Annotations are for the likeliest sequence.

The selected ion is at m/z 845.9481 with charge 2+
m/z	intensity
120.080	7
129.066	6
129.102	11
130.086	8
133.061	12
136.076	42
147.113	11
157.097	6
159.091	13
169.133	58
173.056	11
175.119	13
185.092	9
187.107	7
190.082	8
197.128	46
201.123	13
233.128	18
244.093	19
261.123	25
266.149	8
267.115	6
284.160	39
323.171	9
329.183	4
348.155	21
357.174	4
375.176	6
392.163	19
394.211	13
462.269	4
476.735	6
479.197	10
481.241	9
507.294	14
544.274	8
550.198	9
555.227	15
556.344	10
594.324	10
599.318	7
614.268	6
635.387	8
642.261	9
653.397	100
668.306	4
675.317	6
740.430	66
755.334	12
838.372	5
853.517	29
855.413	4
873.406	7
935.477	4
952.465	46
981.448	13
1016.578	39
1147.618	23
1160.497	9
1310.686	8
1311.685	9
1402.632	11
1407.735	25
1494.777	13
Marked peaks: y_1 +K (147.113), y_5 (556.344), y_6 +P (653.397), y_7 +S (740.430), y_8 +I (853.517), y_9 +Y (1016.578), y_10 +M (1147.618), y_11 +Y (1310.686), y_12 +P (1407.735), y_13 +S (1494.777), b_2 +PV (197.128), b_3 +S (284.160), b_5 +PY (544.274), b_6 +M (675.317), b_7 +Y (838.372), y_1-18 (129.102), y_1-17 (130.086), b_3-18 (266.149), a_2 (169.133), internal SP-28 (157.097), internal SP (185.092), internal VS (187.107), internal IS (201.123), internal PY-28 (233.128), internal PY (261.123), internal PPQ (323.171), internal SPY (348.155), internal PYM (392.163), internal PPQA (394.211), internal SPYM (479.197), internal PPQAI (507.294), internal PYMY (555.227), internal PYMYI (668.306), imm Y (136.076), y_11+i (1311.685)
Best candidate: PVSPYMYISPPQAIK
Confidence: 99%
Lower-ranked matches: none
Modifications: none
Elemental formula: C80H123N17O21S
Calculated mass: 1689.8800 Da
Precursor error: +1.0 ppm
Protein match: Integrin beta-3 (Itgb3, O54890)
Position in protein: 185-199
Organism: Mus musculus
Observed mass: 1689.882 Da
Order taken from the database: P1-V2, P11-I14

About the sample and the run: Organism: Mus musculus. Experimental condition: material: inferior vena cava tissue; time: postoperative day 7. Digest: trypsin. Spectrometer: Q Exactive HF.